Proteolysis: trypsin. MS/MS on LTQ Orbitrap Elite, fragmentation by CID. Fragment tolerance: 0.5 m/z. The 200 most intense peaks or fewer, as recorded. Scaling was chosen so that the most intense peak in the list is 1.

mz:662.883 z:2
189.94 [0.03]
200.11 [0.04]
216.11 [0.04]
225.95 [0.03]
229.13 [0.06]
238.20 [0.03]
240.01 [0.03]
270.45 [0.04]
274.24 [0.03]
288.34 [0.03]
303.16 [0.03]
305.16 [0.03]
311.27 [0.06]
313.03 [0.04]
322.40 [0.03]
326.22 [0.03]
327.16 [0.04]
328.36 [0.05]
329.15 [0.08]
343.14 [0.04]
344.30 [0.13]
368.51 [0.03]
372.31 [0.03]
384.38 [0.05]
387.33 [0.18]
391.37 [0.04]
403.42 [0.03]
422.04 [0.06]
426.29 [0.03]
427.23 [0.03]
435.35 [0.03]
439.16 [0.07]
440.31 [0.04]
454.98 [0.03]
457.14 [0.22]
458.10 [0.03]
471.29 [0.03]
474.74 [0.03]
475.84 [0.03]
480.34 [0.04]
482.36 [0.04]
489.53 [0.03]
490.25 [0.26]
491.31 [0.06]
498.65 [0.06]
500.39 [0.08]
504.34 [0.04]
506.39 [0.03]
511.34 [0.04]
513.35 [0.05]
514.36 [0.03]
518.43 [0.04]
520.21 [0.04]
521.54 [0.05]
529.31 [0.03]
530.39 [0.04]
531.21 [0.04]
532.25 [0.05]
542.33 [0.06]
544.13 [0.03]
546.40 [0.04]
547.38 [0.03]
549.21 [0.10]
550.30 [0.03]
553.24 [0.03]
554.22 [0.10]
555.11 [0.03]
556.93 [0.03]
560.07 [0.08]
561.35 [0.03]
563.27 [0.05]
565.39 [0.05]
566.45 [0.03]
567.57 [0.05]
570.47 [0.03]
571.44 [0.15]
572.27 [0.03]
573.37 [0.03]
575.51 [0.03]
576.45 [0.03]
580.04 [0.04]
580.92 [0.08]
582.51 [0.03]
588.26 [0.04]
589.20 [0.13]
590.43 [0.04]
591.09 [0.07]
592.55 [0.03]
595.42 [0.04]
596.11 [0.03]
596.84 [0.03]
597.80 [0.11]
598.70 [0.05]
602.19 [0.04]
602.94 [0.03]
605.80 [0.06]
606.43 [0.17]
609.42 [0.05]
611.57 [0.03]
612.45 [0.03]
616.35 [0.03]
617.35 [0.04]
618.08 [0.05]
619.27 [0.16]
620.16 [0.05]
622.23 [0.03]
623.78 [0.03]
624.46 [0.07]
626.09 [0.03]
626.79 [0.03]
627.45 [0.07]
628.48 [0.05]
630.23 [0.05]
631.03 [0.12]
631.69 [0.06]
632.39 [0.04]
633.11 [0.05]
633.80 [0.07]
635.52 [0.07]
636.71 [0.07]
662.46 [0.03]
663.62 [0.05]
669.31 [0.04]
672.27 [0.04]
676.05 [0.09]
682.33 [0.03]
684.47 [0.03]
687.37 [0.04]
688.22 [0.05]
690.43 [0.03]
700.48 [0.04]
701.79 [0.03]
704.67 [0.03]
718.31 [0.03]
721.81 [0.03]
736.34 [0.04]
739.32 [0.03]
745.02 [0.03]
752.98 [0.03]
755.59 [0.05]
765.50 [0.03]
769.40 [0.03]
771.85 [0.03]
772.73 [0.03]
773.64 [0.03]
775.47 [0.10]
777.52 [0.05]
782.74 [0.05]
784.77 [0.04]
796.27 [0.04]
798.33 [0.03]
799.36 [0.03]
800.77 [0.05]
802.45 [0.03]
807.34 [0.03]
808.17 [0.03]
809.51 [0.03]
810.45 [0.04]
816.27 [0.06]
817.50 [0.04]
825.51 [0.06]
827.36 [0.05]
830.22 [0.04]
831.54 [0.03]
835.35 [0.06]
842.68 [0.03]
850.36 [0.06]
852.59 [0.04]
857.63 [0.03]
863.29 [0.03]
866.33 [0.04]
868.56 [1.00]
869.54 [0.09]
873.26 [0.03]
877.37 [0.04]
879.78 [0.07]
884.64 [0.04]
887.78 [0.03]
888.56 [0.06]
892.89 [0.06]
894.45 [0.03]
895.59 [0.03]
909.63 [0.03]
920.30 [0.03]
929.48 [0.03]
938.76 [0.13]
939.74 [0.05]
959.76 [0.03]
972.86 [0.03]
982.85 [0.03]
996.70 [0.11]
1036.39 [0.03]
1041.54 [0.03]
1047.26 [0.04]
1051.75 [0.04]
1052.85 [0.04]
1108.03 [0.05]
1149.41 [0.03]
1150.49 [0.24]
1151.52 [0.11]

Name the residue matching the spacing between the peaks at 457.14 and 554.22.
It works out to 97.08, which fits proline (P) (residue mass 97.05).

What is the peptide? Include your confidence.
[Acetyl]-ASQQPSLAILVR
How sure: firm
Not ruled out: none found

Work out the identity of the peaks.
mz,ion
868.56,y8
457.14,b4
387.33,y3
606.43,y11++
571.44,y5
996.70,y9
554.22,b5
869.54,y8 isotope
329.15,b3
500.39,y4
825.51,b8
736.34,b7-H2O
555.11,b5 isotope
572.27,y5 isotope
458.10,b4 isotope
274.24,y2
684.47,y6